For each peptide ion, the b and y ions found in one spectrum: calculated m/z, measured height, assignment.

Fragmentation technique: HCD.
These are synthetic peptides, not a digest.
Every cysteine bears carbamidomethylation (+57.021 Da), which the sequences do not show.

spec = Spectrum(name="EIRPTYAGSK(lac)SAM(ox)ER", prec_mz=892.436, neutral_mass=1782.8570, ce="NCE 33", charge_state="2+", peakList={175.119: (100, "y1"), 399.235: (98, "b3"), 827.914: (71, "y14++"), 1385.637: (44, "y12"), 831.436: (26, "b7"), 1333.675: (25, "b12"), 1175.605: (17, "b10"), 304.162: (16, "y2"), 1024.473: (12, "y9"), 953.436: (12, "y8"), 975.489: (11, "b9"), 1262.638: (10, "b11"), 693.322: (10, "y12++"), 896.414: (8, "y7")})

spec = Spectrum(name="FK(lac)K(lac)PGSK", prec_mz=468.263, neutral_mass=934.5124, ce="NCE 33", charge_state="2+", peakList={388.219: (100, "y4"), 588.335: (63, "y5"), 348.192: (24, "b2"), 788.451: (21, "y6"), 548.308: (14, "b3"), 291.166: (13, "y3"), 234.145: (11, "y2"), 147.113: (7, "y1"), 394.729: (7, "y6++"), 351.695: (1, "b5++")})

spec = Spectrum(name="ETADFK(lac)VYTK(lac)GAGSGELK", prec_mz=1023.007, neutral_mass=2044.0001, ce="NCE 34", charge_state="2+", peakList={1182.600: (100, "y11"), 718.373: (83, "y8"), 590.314: (47, "y6"), 1019.537: (46, "y10"), 918.489: (46, "y9"), 1281.668: (45, "y12"), 260.197: (28, "y2"), 661.352: (20, "y7"), 533.293: (18, "y5"), 446.261: (18, "y4"), 147.113: (17, "y1"), 1481.785: (16, "y13"), 764.346: (8, "b6"), 231.098: (8, "b2")})

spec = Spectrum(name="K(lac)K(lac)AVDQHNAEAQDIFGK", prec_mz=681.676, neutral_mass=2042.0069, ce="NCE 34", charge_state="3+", peakList={790.371: (100, "b13++"), 351.203: (57, "y3"), 204.134: (55, "y2"), 401.239: (51, "b2"), 1092.532: (43, "y10"), 201.123: (42, "b2++"), 147.113: (40, "y1"), 472.277: (38, "b3"), 978.489: (36, "y9"), 821.895: (30, "y15++"), 579.314: (30, "y5"), 686.372: (20, "b5"), 615.299: (20, "y11++"), 814.430: (17, "b6"), 464.287: (16, "y4"), 778.409: (16, "y7"), 533.270: (15, "b8++"), 633.310: (14, "b10++"), 907.452: (12, "y8"), 571.345: (11, "b4"), 1229.591: (11, "y11"), 568.788: (10, "b9++")})

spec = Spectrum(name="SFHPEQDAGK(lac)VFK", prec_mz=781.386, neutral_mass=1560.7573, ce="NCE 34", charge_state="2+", peakList={1190.605: (100, "y10"), 372.167: (68, "b3"), 294.181: (33, "y2"), 147.113: (31, "y1"), 721.424: (30, "y6"), 1169.522: (24, "b10"), 650.387: (15, "y5"), 1093.552: (14, "y9"), 664.336: (14, "y11++"), 595.806: (11, "y10++"), 836.451: (11, "y7"), 393.250: (10, "y3"), 964.510: (9, "y8"), 841.348: (6, "b7"), 969.406: (6, "b9"), 912.385: (5, "b8"), 593.366: (5, "y4")})

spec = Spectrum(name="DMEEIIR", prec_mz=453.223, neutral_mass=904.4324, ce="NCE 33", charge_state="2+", peakList={659.372: (100, "y5"), 175.119: (59, "y1"), 530.330: (46, "y4"), 401.287: (27, "y3"), 288.203: (17, "y2"), 247.075: (14, "b2"), 376.117: (3, "b3"), 790.413: (1, "y6")})

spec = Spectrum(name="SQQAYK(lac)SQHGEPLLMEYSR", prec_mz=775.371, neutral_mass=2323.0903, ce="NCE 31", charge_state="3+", peakList={175.119: (100, "y1"), 216.098: (37, "b2"), 1008.518: (23, "y8"), 344.156: (23, "b3"), 685.297: (17, "y5"), 1194.582: (10, "y10"), 415.194: (9, "b4"), 911.466: (8, "y7"), 425.214: (8, "y3"), 773.870: (6, "y13++"), 262.151: (6, "y2"), 1331.641: (5, "y11"), 950.449: (5, "b16++"), 955.459: (4, "y15++"), 554.257: (4, "y4"), 666.324: (3, "y11++"), 990.978: (3, "y16++"), 1130.522: (3, "b9"), 569.284: (3, "y9++"), 504.763: (3, "y8++"), 1187.544: (3, "b10"), 1055.007: (2, "y17++"), 1316.587: (2, "b11"), 873.928: (1, "y14++"), 658.797: (1, "b11++"), 578.257: (1, "b5"), 1546.732: (1, "y13"), 778.373: (1, "b6"), 213.111: (1, "y3++"), 1075.497: (1, "b18++")})